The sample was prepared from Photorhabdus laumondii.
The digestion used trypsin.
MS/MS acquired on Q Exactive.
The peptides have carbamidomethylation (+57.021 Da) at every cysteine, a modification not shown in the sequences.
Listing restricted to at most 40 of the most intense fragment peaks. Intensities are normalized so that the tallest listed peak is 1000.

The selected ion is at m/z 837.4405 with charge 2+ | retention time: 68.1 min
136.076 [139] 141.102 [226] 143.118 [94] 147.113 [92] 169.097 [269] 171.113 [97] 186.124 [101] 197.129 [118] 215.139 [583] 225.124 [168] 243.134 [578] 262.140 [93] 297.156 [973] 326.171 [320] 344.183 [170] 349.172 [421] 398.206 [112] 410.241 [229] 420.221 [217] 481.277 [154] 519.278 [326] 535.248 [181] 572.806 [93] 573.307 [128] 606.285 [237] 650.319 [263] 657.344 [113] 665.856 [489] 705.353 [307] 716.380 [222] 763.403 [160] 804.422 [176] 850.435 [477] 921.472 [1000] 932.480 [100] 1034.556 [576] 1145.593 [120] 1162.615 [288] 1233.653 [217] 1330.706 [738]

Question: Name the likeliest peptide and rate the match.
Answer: ELTPAQIASLMGISDK
Estimated confidence: almost certain, 99%

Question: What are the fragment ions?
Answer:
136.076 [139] [none] 141.102 [226] [int PA-CO] 143.118 [94] [int GI-CO] 147.113 [92] [y1] 169.097 [269] [int PA] 171.113 [97] [int GI] 186.124 [101] [none] 197.129 [118] [none] 215.139 [583] [a2] 225.124 [168] [b2-H2O] 243.134 [578] [b2] 262.140 [93] [y2] 297.156 [973] [int PAQ] 326.171 [320] [b3-H2O] 344.183 [170] [b3] 349.172 [421] [y3] 398.206 [112] [int TPAQ] 410.241 [229] [int PAQI] 420.221 [217] [none] 481.277 [154] [int PAQIA] 519.278 [326] [y5] 535.248 [181] [none] 572.806 [93] [y11-H2O^2] 573.307 [128] [y11-H2O^2 13C] 606.285 [237] [none] 650.319 [263] [y6] 657.344 [113] [y13-NH3^2] 665.856 [489] [y13^2] 705.353 [307] [none] 716.380 [222] [y14^2] 763.403 [160] [y7] 804.422 [176] [none] 850.435 [477] [y8] 921.472 [1000] [y9] 932.480 [100] [none] 1034.556 [576] [y10] 1145.593 [120] [y11-NH3] 1162.615 [288] [y11] 1233.653 [217] [y12] 1330.706 [738] [y13]

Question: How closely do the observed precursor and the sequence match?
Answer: The calculated m/z comes out at 837.4426, for an error of -2.5 ppm.

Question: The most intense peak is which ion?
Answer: m/z 921.472 is assigned as y9, that is, the last 9 residues (ASLMGISDK), charge 1+.

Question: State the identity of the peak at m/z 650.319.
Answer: Assignment for m/z 650.319: y6, i.e. the last 6 residues (MGISDK), charge 1+.